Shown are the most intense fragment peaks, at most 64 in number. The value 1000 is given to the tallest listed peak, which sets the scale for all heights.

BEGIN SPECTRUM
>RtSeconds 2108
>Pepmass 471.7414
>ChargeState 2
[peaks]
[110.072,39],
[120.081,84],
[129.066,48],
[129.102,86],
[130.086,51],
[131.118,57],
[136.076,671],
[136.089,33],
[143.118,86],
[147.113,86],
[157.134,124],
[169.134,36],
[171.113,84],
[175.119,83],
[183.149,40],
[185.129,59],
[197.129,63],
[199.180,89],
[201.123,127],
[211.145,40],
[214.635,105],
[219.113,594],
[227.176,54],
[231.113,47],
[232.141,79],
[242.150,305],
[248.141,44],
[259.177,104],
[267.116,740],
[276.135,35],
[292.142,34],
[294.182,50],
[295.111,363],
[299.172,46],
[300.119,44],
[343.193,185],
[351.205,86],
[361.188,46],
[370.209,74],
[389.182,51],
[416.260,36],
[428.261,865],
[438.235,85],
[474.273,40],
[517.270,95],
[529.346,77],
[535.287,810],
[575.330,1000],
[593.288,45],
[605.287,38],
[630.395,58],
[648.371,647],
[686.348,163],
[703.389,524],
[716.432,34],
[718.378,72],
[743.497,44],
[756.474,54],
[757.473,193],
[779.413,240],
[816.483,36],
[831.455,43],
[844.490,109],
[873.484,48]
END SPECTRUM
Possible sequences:
  YMLPSGFK | 0.99
Modified residues: none
Theoretical neutral mass: 941.4681 Da
Explained intensity: 40%
Neutral mass: 941.468 Da
Order not shown by the fragments: none
Annotated peaks: y5+ (535.287); a2+ (267.116); imm Y (136.076); y6+ (648.371); b2+ (295.111); y7+ (779.413); y5-H2O+ (517.270); y1+ (147.113); y3+ (351.205); y1-H2O+ (129.102); y4+ (438.235); imm F (120.081); y1-NH3+ (130.086); PSGF internal (389.182); y2+ (294.182)

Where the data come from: The analysed material came from Scophthalmus maximus. Recorded for this sample: material: liver lipid droplets; time: 48 hours post-injection; treatment: PBS injection (control). Proteins were cut into peptides with trypsin. Spectra were recorded on Q Exactive HF using HCD fragmentation.